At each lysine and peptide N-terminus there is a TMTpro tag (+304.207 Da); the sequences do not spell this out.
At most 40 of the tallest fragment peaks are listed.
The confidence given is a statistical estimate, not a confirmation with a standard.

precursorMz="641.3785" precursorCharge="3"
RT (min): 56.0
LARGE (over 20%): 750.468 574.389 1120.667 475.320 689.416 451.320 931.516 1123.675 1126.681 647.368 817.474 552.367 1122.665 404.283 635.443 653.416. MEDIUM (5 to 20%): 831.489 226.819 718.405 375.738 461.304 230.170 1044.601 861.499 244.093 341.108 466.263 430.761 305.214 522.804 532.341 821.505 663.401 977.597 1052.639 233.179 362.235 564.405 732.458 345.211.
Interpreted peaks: internal DQ at 244.093; intact tag at 305.214; y4^2 at 375.738; b1 at 404.283; y5-18^2 at 430.761; y1 at 451.320; b2 at 475.320; y2 at 552.367; b3 at 574.389; y3 at 653.416; b4 at 689.416; y4-18 at 732.458; y4 at 750.468; b5 at 817.474; y5-17 at 861.499; b6 at 931.516; b7 at 1044.601
Candidate: VAVDQNLQPTTK (confidence 99%)
Modified residues: only the fixed ones
Chemical formula: C72[13C]14H146N18[15N]4O26
Calculated monoisotopic mass: 1921.1130 Da
Precursor mass error: +0.4 ppm
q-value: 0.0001
Protein's organism: Bdellovibrio bacteriovorus
Neutral mass: 1921.114 Da
Order taken from the database: none

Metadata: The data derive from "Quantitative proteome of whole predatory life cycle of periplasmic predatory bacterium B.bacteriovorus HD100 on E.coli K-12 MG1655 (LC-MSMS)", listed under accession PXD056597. The sample material stems from Bdellovibrio bacteriovorus HD100. Digestion enzyme: trypsin. Instrument of acquisition: Orbitrap Fusion Lumos.